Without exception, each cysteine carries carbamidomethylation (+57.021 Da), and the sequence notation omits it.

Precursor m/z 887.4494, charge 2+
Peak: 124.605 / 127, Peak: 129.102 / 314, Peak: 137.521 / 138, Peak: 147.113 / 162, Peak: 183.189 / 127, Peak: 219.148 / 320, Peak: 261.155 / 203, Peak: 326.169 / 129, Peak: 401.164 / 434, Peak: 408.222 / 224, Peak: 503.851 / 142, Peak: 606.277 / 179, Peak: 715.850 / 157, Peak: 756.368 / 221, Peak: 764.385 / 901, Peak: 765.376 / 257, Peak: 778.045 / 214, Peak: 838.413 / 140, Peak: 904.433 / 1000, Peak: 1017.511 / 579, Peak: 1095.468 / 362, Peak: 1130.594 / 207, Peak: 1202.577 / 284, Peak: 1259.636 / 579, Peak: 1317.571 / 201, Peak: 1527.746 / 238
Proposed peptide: VFPLDTNNHNTLFGGK
Match confidence: 0.90
PTMs: none
Mass error: -0.2 ppm
Intensity explained: 37%
Bonds covered: 6 of 15
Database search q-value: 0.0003
Protein's organism: Bacillus atrophaeus
Measured neutral mass: 1772.884 Da
Peak annotations: 129.10 [y1-18]; 147.11 [y1]; 219.15 [a2]; 261.16 [y3]; 326.17 [PLD internal]; 408.22 [y4]; 715.85 [y13^2]; 764.39 [y14^2]; 1202.58 [y11]; 1527.75 [y14]

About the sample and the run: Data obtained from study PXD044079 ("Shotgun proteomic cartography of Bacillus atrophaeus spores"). The sample is from Bacillus atrophaeus ATCC 9372. Conditions of this sample: strain: ATCC 9372; material: spores; extract: SDS-PAGE single band, trypsin digest. The peptides come from proteins digested with trypsin. The measurements were made on Q Exactive HF.